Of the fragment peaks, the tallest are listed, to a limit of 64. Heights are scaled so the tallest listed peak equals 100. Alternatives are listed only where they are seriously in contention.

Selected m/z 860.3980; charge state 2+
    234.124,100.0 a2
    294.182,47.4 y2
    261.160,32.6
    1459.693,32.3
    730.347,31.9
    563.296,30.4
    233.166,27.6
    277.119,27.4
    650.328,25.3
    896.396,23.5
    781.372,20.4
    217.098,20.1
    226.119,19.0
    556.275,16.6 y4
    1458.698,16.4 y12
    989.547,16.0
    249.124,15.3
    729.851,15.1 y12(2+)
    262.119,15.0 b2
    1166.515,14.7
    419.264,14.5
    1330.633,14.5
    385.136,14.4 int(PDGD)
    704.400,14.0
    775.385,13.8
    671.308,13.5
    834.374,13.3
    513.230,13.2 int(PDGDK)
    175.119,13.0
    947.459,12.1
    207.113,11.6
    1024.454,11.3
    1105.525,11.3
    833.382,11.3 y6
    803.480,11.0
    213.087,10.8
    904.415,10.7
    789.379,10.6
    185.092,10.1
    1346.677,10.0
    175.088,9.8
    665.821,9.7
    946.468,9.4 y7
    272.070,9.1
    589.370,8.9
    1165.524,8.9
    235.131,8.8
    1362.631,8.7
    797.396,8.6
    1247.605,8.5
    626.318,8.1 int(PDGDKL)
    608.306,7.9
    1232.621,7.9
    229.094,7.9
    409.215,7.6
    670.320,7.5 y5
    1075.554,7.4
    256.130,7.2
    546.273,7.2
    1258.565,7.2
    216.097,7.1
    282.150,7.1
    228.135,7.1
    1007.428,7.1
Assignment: NFPDGDKLYNFDFK
Probability correct: 90%
Also possible: none
PTMs: none
Elemental formula: C81H110N18O24
Intensity explained: 28%
Cleavages seen: 6 of 13
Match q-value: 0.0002
Residues the ladder does not order: N1-F2, P3-K7, F11-D12, F13-K14

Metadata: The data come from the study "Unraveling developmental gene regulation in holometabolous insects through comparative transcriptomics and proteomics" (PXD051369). This one is from Bombyx mori. Sample details: material: whole animal; time: egg, freshly laid (white); stage: egg. The peptides come from proteins digested with trypsin. Data were collected with HCD fragmentation on Orbitrap Exploris 480.